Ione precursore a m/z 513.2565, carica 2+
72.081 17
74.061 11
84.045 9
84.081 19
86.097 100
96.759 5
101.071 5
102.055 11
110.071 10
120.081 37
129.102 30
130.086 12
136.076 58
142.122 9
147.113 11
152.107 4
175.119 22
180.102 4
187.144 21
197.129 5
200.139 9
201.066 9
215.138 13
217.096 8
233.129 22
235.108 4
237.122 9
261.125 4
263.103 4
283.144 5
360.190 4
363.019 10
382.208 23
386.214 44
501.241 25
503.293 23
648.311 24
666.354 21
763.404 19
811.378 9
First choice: FDPYSAGIR, high
Modified residues: none | Calculated monoisotopic mass: 1024.4978 Da | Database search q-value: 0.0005 | Precursor neutral mass: 1024.498 Da
Peak identities: imm(L/I) 86.097; imm(F) 120.081; imm(Y) 136.076; y1 175.119; internal-PY-CO 233.129; a2 235.108; internal-PY 261.125; b2 263.103; y7 2+ 382.208; y5 503.293; y6 666.354; y7 763.404

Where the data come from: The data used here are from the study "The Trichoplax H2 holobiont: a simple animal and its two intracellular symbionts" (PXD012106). Species sampled: Trichoplax sp. H2. Proteins were proteolysed with trypsin. Note that the data were acquired on Q Exactive with HCD fragmentation.